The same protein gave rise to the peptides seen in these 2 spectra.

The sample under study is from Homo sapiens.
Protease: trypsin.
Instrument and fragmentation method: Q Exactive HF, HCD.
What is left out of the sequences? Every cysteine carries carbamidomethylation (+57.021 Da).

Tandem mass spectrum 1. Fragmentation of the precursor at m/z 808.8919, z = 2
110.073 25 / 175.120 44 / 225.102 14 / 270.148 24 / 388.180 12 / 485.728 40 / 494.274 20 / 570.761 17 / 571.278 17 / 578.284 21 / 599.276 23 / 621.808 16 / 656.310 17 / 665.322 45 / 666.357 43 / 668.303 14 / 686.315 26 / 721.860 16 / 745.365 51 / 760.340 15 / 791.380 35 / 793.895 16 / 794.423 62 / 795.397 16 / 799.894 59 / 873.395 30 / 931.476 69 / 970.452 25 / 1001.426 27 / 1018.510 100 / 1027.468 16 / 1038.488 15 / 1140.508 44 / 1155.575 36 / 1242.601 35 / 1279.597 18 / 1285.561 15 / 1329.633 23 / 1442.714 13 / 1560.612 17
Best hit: SSLSSHSHQSQIYR 99%
Labelled peaks:
y1: 175.12
y5: 666.36
y6: 794.42
y7: 931.48
y8: 1018.51
y9: 1155.58
y9^2+: 578.28
y10: 1242.60
y10^2+: 621.81
y11: 1329.63
y11^2+: 665.32
y12: 1442.71
y12^2+: 721.86
b6: 599.28
b7: 686.32
b12: 1279.60
y11-H2O^2+: 656.31
b3-H2O: 270.15
b7-H2O: 668.30
p-H2O^2+: 799.89
immonium H: 110.07

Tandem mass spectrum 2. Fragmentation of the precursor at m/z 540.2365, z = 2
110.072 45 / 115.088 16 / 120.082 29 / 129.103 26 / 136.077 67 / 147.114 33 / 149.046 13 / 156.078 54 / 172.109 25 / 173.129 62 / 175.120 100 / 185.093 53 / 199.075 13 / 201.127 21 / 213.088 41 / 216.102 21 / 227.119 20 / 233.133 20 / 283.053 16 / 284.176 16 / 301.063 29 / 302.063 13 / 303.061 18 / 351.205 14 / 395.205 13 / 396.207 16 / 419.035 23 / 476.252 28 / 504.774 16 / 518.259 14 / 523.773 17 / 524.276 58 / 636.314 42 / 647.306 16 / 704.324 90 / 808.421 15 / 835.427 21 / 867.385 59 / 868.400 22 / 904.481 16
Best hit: DPYGEEVDR 99%
Labelled peaks:
y1: 175.12
y4: 518.26
y5: 647.31
y6: 704.32
y7: 867.39
b2: 213.09
a2: 185.09
immonium Y: 136.08

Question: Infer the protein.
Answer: Protein transport protein Sec16A (SEC16A, O15027).